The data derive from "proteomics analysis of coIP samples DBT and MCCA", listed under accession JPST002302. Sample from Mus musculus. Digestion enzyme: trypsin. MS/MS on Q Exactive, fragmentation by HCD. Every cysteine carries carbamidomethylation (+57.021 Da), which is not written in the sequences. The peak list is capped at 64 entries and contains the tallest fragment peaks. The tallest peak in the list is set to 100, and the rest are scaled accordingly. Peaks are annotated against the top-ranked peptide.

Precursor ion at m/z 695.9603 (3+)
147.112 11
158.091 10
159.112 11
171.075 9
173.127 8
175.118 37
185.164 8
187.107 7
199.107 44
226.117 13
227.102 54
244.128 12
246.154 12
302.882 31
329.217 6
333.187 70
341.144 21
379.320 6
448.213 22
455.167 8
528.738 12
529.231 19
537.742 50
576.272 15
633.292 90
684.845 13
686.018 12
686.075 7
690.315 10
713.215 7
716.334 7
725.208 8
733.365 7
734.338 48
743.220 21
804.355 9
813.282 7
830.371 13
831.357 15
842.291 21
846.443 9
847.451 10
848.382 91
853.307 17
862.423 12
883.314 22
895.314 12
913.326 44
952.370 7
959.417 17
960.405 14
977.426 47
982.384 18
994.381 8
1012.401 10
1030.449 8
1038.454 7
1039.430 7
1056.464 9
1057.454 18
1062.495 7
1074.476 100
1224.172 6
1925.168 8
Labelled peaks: 175.118 -> y1 +R, 246.154 -> y2 +A, 333.187 -> y3 +S, 448.213 -> y4 +D, 576.272 -> y5 +Q, 633.292 -> y6 +G, 734.338 -> y7 +T, 848.382 -> y8 +N, 977.426 -> y9 +E, 1074.476 -> y10 +P, 537.742 -> y10 2+, 187.107 -> b2 +VS, 244.128 -> b3 +G, 743.220 -> b7, 842.291 -> b8 +V, 913.326 -> b9 +A, 1012.401 -> b10 +V, 158.091 -> y1-NH3, 716.334 -> y7-H2O, 830.371 -> y8-H2O, 831.357 -> y8-NH3, 959.417 -> y9-H2O, 960.405 -> y9-NH3, 1056.464 -> y10-H2O, 1057.454 -> y10-NH3, 528.738 -> y10-H2O 2+, 529.231 -> y10-NH3 2+, 226.117 -> b3-H2O, 725.208 -> b7-H2O, 895.314 -> b9-H2O, 994.381 -> b10-H2O, 159.112 -> a2, 199.107 -> int(PE-CO), 227.102 -> int(PE), 341.144 -> int(PEN)
First choice: VSGISMDVAVPENTGQDSAR, carrying an iron(III) ion in place of three protons (+52.911 Da) at an undetermined site
Assignment confidence: 90%
Could also be: nothing close
Taxon: Mus musculus | Neutral mass: 2084.859 Da